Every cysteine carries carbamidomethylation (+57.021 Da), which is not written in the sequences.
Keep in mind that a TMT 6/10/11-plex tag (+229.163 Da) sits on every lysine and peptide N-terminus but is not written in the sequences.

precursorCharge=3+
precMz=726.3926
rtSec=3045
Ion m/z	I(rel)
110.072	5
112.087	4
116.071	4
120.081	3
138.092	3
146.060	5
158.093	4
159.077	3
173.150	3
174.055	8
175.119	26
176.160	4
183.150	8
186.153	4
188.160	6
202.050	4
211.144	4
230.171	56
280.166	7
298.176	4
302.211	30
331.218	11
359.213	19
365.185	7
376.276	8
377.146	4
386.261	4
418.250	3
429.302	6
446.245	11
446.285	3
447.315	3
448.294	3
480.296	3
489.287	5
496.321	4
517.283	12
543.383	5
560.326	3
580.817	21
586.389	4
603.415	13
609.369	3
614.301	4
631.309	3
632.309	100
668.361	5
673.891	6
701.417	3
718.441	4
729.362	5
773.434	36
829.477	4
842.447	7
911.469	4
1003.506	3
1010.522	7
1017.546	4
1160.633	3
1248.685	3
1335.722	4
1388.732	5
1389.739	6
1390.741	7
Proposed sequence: ESADPLSAW[+31.9898]LQDAKR
Match confidence: highly likely, 90%
Modifications: dioxidation on W9
Molecular formula: C89[13C]8H155N23[15N]2O31
Precursor error: +1.4 ppm
Protein match: Plectin (Plec, Q9QXS1)
Species: Mus musculus
Measured neutral mass: 2176.156 Da
Peak assignments: 112.087 [R-NH3 immonium]; 158.093 [y1-NH3]; 159.077 [int(SA)]; 175.119 [y1]; 183.150 [int(PL-CO)]; 211.144 [int(PL)]; 230.171 [intact tag]; 280.166 [int(PLS-H2O)]; 298.176 [int(PLS)]; 302.211 [y3(2+)]; 331.218 [a1]; 359.213 [b1]; 377.146 [int(SAW[+31.9898])]; 418.250 [a2]; 429.302 [int(AK)]; 446.245 [b2]; 480.296 [y6(2+)]; 489.287 [a3]; 517.283 [b3]; 580.817 [y7-NH3(2+)]; 586.389 [y3-NH3]; 603.415 [y3]; 614.301 [b4-H2O]; 632.309 [b4]; 668.361 [y9(2+)]; 701.417 [y4-NH3]; 718.441 [y4]; 729.362 [b5]; 773.434 [y11(2+)]; 829.477 [y5-NH3]; 842.447 [b6]; 911.469 [b7-H2O]; 1160.633 [y7-NH3]; 1248.685 [y8]; 1335.722 [y9]

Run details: Derived from Mus musculus. Enzyme: trypsin. Instrument: Q Exactive, HCD.